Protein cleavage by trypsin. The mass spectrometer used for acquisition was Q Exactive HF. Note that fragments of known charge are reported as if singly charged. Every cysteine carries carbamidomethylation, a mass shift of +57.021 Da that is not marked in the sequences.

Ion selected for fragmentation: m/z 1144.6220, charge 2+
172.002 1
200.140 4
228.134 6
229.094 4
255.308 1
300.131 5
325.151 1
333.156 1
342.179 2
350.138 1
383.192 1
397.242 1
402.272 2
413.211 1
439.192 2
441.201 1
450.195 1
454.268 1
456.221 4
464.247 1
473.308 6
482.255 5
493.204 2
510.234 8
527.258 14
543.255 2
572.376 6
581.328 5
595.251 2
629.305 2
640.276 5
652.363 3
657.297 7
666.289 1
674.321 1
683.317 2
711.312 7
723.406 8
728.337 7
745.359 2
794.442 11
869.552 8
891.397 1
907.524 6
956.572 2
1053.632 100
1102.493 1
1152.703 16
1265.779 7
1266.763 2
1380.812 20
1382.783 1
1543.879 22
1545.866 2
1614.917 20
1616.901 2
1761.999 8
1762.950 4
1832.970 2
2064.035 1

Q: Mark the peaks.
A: 200.14 = a2 | 228.13 = b2 | 229.09 = NN internal | 300.13 = NNA internal | 325.15 = b3-NH3 | 333.16 = NAF internal | 342.18 = b3 | 383.19 = PSPT internal | 397.24 = LVPS internal | 402.27 = y4 | 439.19 = b4-NH3 | 456.22 = b4 | 473.31 = y5 | 510.23 = b5-NH3 | 527.26 = b5 | 572.38 = y6 | 581.33 = PSPTVV internal | 657.30 = b6-NH3 | 674.32 = b6 | 728.34 = b7-NH3 | 745.36 = b7 | 869.55 = y9 | 891.40 = b8-NH3 | 956.57 = y10 | 1053.63 = y11 | 1152.70 = y12 | 1265.78 = y13 | 1380.81 = y14 | 1543.88 = y15 | 1614.92 = y16 | 1762.00 = y17

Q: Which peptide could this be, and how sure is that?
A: NLNNAFAYDLVPSPTVVAAALK (confidence 99%)